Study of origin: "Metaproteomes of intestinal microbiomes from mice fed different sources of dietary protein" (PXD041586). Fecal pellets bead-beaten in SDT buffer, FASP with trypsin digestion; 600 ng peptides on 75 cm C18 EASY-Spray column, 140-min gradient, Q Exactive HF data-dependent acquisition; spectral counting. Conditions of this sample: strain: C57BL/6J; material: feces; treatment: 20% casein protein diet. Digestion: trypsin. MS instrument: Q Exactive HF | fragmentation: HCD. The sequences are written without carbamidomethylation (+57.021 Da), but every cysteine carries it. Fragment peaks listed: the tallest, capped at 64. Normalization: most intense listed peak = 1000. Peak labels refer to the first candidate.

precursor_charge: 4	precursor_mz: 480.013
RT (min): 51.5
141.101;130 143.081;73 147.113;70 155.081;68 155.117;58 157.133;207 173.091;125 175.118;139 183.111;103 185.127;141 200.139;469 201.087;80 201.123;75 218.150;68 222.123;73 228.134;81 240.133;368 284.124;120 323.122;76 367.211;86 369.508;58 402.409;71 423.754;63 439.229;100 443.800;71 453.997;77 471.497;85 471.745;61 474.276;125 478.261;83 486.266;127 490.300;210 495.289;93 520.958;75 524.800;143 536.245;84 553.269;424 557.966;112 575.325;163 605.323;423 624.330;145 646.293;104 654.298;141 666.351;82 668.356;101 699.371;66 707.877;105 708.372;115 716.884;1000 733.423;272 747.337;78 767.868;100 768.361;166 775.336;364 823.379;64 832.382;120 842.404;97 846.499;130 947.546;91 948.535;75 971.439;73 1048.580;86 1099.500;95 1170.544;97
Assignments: 175.118 [y1 +R], 490.300 [y4 +TTI], 605.323 [y5 +D], 733.423 [y6 +K], 367.211 [y6++], 846.499 [y7 +L], 423.754 [y7++], 947.546 [y8 +T], 474.276 [y8++], 1048.580 [y9 +T], 524.800 [y9++], 575.325 [y10++ +T], 668.356 [y12++ +GE], 716.884 [y13++ +P], 478.261 [y13+++], 520.958 [y14+++ +K], 228.134 [b2 +NI], 707.877 [y13-H2O++], 708.372 [y13-NH3++], 200.139 [a2], 155.081 [int(PG)], 284.124 [int(PGE)]
Likeliest peptide: NIEKPGETTTLKDTTIR
Confidence: 99%
Modifications: none
Chemical formula: C81H141N23O30
Calculated monoisotopic mass: 1916.0215 Da